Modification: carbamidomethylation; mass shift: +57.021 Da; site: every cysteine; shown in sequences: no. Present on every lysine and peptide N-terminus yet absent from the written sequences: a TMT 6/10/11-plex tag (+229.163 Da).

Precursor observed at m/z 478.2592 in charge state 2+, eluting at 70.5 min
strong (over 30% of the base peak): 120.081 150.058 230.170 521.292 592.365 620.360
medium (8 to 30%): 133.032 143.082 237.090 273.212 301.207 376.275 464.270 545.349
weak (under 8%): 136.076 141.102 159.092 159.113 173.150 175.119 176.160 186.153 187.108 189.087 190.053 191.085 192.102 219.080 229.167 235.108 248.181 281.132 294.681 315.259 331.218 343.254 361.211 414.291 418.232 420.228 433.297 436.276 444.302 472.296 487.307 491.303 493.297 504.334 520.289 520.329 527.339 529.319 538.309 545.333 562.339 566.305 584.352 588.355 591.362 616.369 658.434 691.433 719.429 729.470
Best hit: AYGVVSM
Est. probability: 0.98
Theoretical neutral mass: 954.5047 Da | Matched intensity: 65% | Precursor neutral mass: 954.504 Da | Termini: one end was not made by the enzyme | Order not shown by the fragments: none
Peak annotations:
imm(Y): 136.076
y1: 150.058
int(VS-CO): 159.113
int(VS): 187.108
y2-H2O: 219.080
intact tag: 230.170
y2: 237.090
a1: 273.212
b1: 301.207
a2: 436.276
b2: 464.270
a3: 493.297
b3: 521.292
a4: 592.365
b4: 620.360
a5: 691.433
b5: 719.429

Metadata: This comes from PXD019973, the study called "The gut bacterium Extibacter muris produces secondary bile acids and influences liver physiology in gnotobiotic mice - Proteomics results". Species: Mus musculus. Sample conditions: material: liver. Cleaved with trypsin. For these measurements the instrument was Q Exactive HF.